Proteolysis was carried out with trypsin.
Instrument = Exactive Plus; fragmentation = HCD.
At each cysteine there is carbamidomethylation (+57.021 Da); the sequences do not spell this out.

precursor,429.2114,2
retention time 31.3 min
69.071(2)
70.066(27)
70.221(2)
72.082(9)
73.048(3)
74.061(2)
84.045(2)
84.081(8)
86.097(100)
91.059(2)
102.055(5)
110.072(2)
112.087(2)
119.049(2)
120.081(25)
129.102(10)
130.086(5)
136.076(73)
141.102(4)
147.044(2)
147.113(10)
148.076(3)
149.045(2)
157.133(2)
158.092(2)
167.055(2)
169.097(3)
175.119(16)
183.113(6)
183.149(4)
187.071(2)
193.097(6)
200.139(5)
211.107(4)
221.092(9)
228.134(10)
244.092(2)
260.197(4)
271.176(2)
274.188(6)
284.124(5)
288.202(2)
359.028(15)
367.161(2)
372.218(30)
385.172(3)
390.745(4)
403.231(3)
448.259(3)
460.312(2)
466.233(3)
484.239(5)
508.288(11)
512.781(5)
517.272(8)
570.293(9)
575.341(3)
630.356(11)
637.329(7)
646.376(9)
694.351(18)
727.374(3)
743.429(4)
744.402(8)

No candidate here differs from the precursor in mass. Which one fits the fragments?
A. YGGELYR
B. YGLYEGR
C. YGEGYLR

Answer: C
Number of matched b and y ions: 4 for A, 4 for B and 6 for C.

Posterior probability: 99%
Marked peaks:
* 84.045 = immonium E-H2O
* 86.097 = immonium L/I
* 102.055 = immonium E
* 112.087 = immonium R-NH3
* 136.076 = immonium Y
* 158.092 = y1-NH3
* 175.119 = y1
* 187.071 = int. GE
* 193.097 = a2
* 221.092 = b2
* 244.092 = int. GEG
* 271.176 = y2-NH3
* 288.202 = y2
* 508.288 = y4
* 637.329 = y5
* 694.351 = y6
Likely co-fragmented peptide: LPADTVIK [z=2] - y1 147.113, y2 260.197, y4 460.312, y5 575.341, y6 646.376, y7 743.429